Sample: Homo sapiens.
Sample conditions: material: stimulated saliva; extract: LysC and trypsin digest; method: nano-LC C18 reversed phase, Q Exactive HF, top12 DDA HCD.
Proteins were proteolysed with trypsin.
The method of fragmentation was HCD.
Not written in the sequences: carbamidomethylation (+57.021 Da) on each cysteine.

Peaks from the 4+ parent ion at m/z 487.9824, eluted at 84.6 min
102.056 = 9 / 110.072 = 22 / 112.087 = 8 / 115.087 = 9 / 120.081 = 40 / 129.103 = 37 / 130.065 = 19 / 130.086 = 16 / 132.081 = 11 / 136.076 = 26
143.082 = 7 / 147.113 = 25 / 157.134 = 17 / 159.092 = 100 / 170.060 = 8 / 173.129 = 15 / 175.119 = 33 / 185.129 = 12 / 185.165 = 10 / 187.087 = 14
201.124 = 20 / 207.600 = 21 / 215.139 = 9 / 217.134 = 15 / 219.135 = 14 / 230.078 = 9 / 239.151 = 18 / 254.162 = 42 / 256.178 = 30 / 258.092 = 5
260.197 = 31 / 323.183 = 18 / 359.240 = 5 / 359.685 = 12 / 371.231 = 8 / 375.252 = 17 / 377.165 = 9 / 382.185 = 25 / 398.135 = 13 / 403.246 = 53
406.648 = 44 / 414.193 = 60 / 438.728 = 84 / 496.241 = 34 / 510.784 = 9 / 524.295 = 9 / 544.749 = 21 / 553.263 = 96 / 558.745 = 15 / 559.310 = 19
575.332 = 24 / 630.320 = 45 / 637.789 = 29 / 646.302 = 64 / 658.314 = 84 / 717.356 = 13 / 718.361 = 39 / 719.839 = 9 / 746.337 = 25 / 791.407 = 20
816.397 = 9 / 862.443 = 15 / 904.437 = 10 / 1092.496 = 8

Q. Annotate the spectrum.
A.
- 112.087: Imm-R-NH3
- 120.081: Imm-F
- 130.086: y3+++
- 159.092: Imm-W
- 173.129: int. IS-CO
- 175.119: y1
- 201.124: int. IS
- 207.600: b3++
- 230.078: int. ND
- 254.162: b2
- 258.092: int. PC
- 382.185: y6++
- 414.193: b3
- 438.728: y7++
- 496.241: y8++
- 544.749: y9-NH3++
- 553.263: y9++
- 630.320: a5
- 637.789: y10-NH3++
- 646.302: y10++
- 658.314: b5
- 719.839: y11++
- 746.337: y6-NH3

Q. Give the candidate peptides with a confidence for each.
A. RPCPFWNDISQCGRR (0.99)

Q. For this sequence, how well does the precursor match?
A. Referenced to the computed m/z of 487.9809, the error is +3.1 ppm.